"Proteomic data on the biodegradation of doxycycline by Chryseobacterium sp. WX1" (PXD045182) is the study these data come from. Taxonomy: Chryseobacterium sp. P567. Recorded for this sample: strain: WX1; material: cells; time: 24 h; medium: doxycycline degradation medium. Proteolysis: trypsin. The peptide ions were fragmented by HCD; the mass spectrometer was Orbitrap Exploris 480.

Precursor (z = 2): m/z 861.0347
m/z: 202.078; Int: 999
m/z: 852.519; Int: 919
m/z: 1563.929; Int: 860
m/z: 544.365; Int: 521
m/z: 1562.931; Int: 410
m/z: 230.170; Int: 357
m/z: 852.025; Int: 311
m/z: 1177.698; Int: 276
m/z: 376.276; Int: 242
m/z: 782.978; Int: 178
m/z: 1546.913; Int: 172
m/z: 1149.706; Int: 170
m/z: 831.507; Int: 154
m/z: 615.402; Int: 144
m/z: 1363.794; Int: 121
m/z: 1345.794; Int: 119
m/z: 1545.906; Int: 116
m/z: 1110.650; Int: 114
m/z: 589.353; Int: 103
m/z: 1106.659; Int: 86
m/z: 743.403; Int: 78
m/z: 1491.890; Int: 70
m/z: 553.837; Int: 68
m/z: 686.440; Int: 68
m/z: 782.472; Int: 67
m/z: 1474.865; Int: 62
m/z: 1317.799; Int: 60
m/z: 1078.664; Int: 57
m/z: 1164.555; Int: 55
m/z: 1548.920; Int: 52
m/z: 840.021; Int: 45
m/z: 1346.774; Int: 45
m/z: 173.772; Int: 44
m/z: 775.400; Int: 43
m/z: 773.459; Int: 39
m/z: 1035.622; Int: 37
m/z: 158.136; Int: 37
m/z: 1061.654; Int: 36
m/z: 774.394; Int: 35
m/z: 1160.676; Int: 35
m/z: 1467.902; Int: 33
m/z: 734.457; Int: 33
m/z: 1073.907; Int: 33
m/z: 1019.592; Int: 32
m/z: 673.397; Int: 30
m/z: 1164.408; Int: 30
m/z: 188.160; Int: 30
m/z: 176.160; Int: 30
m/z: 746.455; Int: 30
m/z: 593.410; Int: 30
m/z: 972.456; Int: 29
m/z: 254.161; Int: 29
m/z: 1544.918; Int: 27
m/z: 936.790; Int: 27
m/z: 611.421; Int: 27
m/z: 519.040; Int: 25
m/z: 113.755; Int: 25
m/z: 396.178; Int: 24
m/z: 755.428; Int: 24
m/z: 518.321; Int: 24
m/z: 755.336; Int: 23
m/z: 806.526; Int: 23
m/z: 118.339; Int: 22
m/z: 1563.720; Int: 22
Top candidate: RPK[+229.1629]PGQAAAAPAK[+229.1629] - secure, 99%
Formula: C71[13C]8H135N21[15N]2O19; Precursor error: +2.0 ppm; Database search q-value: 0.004; Protein match: Small ribosomal subunit protein uS12 (rpsL, A0A0N1KSB0); Location: 121-133; Measured neutral mass: 1720.055 Da
Explained peaks:
y1 376.276
y3 544.365
y4 615.402
y5 686.440
y10 1110.650
y11 1467.902
y11++ 734.457
y12++ 782.978
b2 254.161
b3 611.421
b8 1035.622
b8++ 518.321
b9 1106.659
b9++ 553.837
b10 1177.698
b10++ 589.353
b12 1345.794
b12++ 673.397
b3-H2O 593.410
b10-NH3 1160.676
a9 1078.664
a10 1149.706
a12 1317.799
prec-H2O++ 852.025
prec-NH3++ 852.519
whole tag 230.170